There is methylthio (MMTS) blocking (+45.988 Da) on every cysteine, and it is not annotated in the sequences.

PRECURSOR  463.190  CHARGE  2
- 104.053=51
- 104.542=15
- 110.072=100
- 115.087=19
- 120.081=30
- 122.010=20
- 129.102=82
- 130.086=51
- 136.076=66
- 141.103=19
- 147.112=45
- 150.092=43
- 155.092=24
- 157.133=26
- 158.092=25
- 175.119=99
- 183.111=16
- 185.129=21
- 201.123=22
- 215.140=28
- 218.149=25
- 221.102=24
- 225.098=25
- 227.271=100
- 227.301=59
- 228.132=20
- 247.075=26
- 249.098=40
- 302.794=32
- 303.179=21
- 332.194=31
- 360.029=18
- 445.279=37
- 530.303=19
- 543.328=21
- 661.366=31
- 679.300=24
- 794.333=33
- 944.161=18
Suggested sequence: MDCVQQR
Est. probability: 98%
Not ruled out: none in contention
Modifications: only the fixed ones
Chemical formula: C34H60N12O12S3
Bonds covered: 5 of 6
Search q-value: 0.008
Protein's organism: Homo sapiens
Order taken from the database: V4-Q5
Peaks accounted for:
- y1, 175.119
- y2, 303.179
- y4, 530.303
- y5, 679.300
- y6, 794.333
- b2, 247.075
- y1-NH3, 158.092
- imm(M), 104.053

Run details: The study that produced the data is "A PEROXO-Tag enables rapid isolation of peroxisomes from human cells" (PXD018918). Material from Homo sapiens was analysed. Recorded for this sample: strain: HEK293T; material: whole-cell lysate; extract: none (whole-cell digest); pool: Control-PEROXO and HA-PEROXO cells combined, high pH fractionated. Proteins were subjected to digestion with trypsin. Instrument: Q Exactive HF-X.